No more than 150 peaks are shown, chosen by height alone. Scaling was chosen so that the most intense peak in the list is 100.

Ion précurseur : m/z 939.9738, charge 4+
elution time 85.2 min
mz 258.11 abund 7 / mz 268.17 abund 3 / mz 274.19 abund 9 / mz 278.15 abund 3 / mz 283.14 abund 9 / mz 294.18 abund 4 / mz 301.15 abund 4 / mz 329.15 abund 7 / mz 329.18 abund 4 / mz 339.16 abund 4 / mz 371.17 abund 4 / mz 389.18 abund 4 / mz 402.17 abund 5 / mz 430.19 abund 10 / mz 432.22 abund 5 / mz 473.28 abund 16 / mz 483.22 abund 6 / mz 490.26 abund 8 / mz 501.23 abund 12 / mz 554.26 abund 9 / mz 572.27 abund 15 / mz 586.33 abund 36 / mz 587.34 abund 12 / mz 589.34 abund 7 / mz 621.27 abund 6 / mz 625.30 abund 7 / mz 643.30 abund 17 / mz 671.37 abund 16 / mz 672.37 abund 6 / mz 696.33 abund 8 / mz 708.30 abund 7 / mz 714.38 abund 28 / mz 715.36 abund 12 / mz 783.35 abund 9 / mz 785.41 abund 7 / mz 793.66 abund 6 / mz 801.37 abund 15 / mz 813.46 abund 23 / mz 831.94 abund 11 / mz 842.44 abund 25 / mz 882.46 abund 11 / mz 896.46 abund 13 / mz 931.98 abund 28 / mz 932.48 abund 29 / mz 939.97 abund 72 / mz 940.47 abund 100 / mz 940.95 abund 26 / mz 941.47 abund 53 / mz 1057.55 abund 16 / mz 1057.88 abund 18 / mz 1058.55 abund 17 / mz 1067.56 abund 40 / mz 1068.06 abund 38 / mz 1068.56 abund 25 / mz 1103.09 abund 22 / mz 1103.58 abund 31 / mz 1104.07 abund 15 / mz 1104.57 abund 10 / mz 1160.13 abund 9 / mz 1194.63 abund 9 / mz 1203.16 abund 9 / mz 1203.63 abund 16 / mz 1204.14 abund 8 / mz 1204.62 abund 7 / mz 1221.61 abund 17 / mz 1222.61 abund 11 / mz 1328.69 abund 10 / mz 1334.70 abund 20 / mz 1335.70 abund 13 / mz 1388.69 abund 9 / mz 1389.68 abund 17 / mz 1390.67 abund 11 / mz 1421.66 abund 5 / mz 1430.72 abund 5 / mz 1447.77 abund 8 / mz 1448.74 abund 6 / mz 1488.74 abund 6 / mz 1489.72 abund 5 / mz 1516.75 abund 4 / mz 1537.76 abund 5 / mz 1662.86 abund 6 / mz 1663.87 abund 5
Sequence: ATQEAAAASPFGSYSLAGTLAESQILELHGNPTPTGAK [99%]
Theoretical neutral mass: 3755.8642 Da | Intensity explained: 56% | Backbone bonds with an ion: 20 of 37 | Order not fixed by the main ion series: A1-Q3, A8-S9, P10-Y14, S15-L16, G18-L20, S23-Q24, E27-L28, P32-T33, P34-K38
What each peak is: 939.97 is precursor++++; 1067.56 is y21++; 1068.06 is y21++ iso1; 1103.58 is y22++ iso1; 932.48 is y18++ iso1; 931.98 is y18++; 842.44 is y9+; 1068.56 is y21++ iso2; 1103.09 is y22++; 1334.70 is y13+; 1058.55 is y21-H2O++; 1221.61 is y12+; 643.30 is b7+; 671.37 is y7+; 1203.63 is y12-H2O+; 473.28 is y5+; 572.27 is b6+; 801.37 is b9+; 896.46 is y17++; 1335.70 is y13+ iso1; 501.23 is b5+; 1222.61 is y12+ iso1; 831.94 is y16++; 430.19 is b4+; 783.35 is b9-H2O+; 554.26 is b6-H2O+; 1194.63 is y24-NH3++; 283.14 is b3-H2O+; 1203.16 is y24++; 1447.77 is y14+; 490.26 is y10++; 696.33 is b8-H2O+; 329.15 is int QEA; 625.30 is b7-H2O+; 785.41 is y8+; 1204.62 is y12-NH3+; 258.11 is int QE; 1662.86 is y16+; 483.22 is b5-H2O+; 1663.87 is y16+ iso1; 1421.66 is b15-H2O+; 389.18 is int SPFG; 329.18 is int SQI; 301.15 is b3+

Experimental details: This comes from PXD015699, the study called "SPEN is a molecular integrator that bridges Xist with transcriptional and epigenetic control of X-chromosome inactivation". Origin (species): Mus musculus. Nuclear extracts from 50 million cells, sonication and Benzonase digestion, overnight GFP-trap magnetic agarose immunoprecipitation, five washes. Digestion enzyme: trypsin. The instrument in this experiment was Q Exactive HF-X; ions were fragmented by HCD.